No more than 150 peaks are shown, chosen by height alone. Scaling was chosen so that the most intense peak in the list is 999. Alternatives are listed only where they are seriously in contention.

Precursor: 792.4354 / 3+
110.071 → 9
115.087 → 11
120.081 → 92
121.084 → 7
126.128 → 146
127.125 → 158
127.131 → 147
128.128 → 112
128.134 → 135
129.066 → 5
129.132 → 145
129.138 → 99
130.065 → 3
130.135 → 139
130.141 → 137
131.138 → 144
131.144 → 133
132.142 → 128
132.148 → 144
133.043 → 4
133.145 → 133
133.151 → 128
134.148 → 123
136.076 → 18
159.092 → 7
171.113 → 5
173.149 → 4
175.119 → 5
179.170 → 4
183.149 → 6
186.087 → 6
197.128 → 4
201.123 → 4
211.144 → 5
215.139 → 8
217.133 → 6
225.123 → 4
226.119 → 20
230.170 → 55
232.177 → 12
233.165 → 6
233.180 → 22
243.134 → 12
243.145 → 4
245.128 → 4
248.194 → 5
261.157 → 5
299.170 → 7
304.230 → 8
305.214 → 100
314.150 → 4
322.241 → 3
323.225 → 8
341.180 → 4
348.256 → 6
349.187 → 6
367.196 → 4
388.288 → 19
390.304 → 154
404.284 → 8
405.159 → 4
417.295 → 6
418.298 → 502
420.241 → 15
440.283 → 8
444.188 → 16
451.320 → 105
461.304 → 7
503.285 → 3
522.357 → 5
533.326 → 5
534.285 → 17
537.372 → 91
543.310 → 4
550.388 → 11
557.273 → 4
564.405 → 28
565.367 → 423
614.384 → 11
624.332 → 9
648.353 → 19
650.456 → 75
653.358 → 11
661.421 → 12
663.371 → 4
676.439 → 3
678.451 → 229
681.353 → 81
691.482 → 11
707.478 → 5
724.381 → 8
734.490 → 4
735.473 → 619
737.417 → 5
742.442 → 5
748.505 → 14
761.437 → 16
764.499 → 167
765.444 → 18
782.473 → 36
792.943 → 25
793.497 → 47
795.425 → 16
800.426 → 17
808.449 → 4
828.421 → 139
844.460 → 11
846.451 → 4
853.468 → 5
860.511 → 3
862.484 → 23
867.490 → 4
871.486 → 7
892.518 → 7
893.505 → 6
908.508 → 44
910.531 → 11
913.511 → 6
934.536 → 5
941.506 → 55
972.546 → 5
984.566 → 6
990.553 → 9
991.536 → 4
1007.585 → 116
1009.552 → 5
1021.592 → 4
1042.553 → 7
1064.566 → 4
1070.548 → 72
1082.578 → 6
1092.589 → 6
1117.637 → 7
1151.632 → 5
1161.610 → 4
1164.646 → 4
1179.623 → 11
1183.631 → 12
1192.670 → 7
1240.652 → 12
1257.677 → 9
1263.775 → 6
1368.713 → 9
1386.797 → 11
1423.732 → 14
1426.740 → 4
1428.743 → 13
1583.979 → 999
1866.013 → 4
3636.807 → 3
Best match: [TMTpro]-DNFFIELGQPQW[Dioxidation]LK[TMTpro]
Reliability: 0.90
PTMs: a TMTpro tag on the N-terminus, dioxidation on W12 and a TMTpro tag on K14; Chemical formula: C99[13C]14H169N21[15N]4O30; Theoretical neutral mass: 2374.2818 Da; Precursor mass error: +1.1 ppm; Measured neutral mass: 2374.284 Da; Stretches of unproven order: none
Fragment assignments:
- y1, 451.320
- y2, 564.405
- y3, 782.473
- y4, 910.531
- y5, 1007.585
- y7, 1192.670
- b1, 420.241
- b2, 534.285
- b3, 681.353
- b4, 828.421
- b5, 941.506
- b6, 1070.548
- b7, 1183.631
- b8, 1240.652
- b9, 1368.713
- y3-17, 765.444
- y4-18, 892.518
- y4-17, 893.505
- y5-17, 990.553
- a3, 653.358
- a4, 800.426
- a5, 913.511
- a6, 1042.553
- Imm-F, 120.081
- Imm-W, 159.092
- intact tag, 305.214
- reporter, 126.128
- reporter, 127.125
- reporter, 127.131
- reporter, 128.128
- reporter, 128.134
- reporter, 129.132
- reporter, 129.138
- reporter, 130.135
- reporter, 130.141
- reporter, 131.138
- reporter, 131.144
- reporter, 132.142
- reporter, 132.148
- reporter, 133.145
- reporter, 133.151
- reporter, 134.148
- Imm-F iso1, 121.084

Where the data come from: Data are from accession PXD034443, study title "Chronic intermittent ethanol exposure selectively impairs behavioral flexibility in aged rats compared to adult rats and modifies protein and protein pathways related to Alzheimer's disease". The sample was sourced from Rattus norvegicus. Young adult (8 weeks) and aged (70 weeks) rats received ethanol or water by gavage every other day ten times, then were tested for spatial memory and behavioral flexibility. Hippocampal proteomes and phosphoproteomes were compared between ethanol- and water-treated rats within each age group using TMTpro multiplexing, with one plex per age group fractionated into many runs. Conditions of this sample: material: hippocampus; time: young adult (8 weeks old at start); tmt mix: ethanol gavage and water gavage rats; fraction: 11. The enzyme used for digestion was trypsin. MS instrument: Q Exactive HF.